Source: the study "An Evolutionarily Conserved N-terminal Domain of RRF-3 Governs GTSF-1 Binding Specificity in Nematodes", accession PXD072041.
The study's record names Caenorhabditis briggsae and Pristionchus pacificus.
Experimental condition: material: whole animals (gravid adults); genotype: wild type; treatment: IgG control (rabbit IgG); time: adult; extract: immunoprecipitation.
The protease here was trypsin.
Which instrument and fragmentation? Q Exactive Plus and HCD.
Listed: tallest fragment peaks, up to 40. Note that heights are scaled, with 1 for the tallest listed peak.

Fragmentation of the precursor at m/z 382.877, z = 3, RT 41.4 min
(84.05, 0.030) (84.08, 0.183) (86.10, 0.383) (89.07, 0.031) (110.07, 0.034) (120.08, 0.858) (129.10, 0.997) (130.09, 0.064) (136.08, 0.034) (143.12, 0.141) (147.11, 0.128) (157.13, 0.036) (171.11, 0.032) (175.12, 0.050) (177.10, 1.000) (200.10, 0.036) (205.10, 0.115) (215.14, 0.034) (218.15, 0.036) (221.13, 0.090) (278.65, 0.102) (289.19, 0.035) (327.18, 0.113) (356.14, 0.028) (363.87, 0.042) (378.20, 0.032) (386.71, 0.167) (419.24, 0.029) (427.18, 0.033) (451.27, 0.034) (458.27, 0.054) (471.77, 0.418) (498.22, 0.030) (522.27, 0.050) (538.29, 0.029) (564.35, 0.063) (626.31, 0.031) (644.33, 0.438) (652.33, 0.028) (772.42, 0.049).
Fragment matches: a2 at 177.10 | y1-H2O at 129.10 | Imm-F at 120.08 | y6 at 644.33 | y9++ at 471.77 | Imm-L/I at 86.10 | Imm-K-NH3 at 84.08 | y7++ at 386.71 | GL-CO internal at 143.12 | y1 at 147.11 | b2 at 205.10 | y1-NH3 at 130.09 | y7 at 772.42 | y10+++ at 363.87 | y2 at 218.15 | y3 at 289.19 | PEEA internal at 427.18 | y7-NH3++ at 378.20 | GL internal at 171.11 | y6-H2O at 626.31 | PEEAA internal at 498.22 | Imm-E-H2O at 84.05 | PEE internal at 356.14
Proposed peptide: GFGLKPEEAAK - 99%
Elemental formula: C52H83N13O16; Calculated mass: 1145.6081 Da; Intensity explained: 86%; Backbone bonds with an ion: 7 of 10; Protein match: Cytoplasmic aconitate hydratase (WBGene00108253, A0A2A6D1A6); Position in protein: 395-405; Organism: Pristionchus pacificus; Order taken from the database: G3-L4, P6-E8